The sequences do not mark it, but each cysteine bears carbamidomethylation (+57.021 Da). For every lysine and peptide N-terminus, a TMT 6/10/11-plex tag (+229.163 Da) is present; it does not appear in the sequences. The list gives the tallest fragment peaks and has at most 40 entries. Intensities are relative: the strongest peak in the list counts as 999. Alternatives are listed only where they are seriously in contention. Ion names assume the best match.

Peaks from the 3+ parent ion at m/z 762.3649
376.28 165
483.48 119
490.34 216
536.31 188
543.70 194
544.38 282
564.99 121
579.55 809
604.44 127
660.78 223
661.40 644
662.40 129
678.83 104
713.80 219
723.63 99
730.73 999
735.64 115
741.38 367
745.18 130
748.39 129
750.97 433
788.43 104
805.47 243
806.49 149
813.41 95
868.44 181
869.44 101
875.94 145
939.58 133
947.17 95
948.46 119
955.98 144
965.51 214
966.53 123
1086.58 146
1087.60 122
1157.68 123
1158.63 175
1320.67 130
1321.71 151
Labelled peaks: 376.28 y1+, 490.34 y2+, 604.44 y3+, 661.40 y4+, 748.39 y5+, 805.47 y6+, 965.51 y7+, 483.48 y7++, 564.99 y8++, 868.44 b6+, 939.58 b7+, 1086.58 b8+, 543.70 b8++, 1157.68 b9+, 579.55 b9++, 1320.67 b10+, 660.78 b10++, 788.43 y6-NH3+, 948.46 y7-NH3+, 662.40 y4+ iso1, 806.49 y6+ iso1, 869.44 b6+ iso1, 966.53 y7+ iso1, 1087.60 b8+ iso1
Proposed peptide: SGMYTVAM(ox)AYCGSGNNK - good, 95%
PTMs: oxidation on M8
Elemental formula: C90[13C]8H155N23[15N]2O31S3
Calculated monoisotopic mass: 2284.0692 Da
Mass error: +1.6 ppm
Explained intensity: 56%
Backbone bonds with an ion: 11 of 16
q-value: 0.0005
From protein: 26S proteasome non-ATPase regulatory subunit 1 (PSMD1, Q99460)
Residues: 581-597

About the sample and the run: Derived from Homo sapiens. Recorded for this sample: run type: fraction series; strain: Jurkat; material: cells; health: T-cell acute lymphoblastic leukemia cell line; time: 4 hours; tmt channels: vehicle (DMSO) x3, ALV1 1 µM, ALV2 1 µM; fraction: 24. Cleaved with trypsin. Fragmentation was carried out by CID, with Orbitrap Fusion Lumos as the instrument. MS2 resolution: low (0.5 m/z tolerance).